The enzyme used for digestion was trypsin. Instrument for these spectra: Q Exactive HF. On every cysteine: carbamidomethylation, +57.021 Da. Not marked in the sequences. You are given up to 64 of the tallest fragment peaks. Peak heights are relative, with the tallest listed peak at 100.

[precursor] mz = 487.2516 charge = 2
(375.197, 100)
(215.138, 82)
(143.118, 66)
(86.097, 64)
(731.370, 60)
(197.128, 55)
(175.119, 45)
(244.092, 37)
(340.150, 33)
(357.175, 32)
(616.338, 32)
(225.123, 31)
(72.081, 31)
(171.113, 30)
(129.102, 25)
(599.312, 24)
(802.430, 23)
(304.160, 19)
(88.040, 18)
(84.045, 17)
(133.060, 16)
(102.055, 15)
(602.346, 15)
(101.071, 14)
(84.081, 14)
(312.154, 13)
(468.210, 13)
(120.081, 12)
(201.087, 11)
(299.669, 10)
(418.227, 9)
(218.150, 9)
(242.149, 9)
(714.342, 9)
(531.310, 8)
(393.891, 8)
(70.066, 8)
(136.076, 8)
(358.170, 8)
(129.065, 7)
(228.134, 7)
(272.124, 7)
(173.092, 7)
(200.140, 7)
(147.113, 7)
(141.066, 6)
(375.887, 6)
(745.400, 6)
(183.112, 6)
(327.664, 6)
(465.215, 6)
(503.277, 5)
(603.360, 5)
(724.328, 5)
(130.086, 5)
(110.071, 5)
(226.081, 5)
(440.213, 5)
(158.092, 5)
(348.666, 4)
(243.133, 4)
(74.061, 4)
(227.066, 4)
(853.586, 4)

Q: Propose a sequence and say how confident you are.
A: ELDQIAER - firm

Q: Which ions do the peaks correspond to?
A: 84.045: imm(E-18), 86.097: imm(L/I), 88.040: imm(D), 101.071: imm(Q), 102.055: a1, 158.092: y1-17, 173.092: int AE-28, 175.119: y1, 201.087: int AE, 215.138: a2, 225.123: b2-18, 243.133: b2, 244.092: int DQ, 299.669: y5-18^2+, 304.160: y2, 340.150: b3-18, 357.175: int LDQ, 358.170: y3-17, 375.197: y3, 468.210: b4-18, 616.338: y5, 714.342: y6-17, 731.370: y6
Apparently also in the isolation window: AVAEALAEAK (2+), giving 147.113: y1, 171.113: b2, 218.150: y2, 242.149: b3, 418.227: y4, 531.310: y5, 602.346: y6, 802.430: y8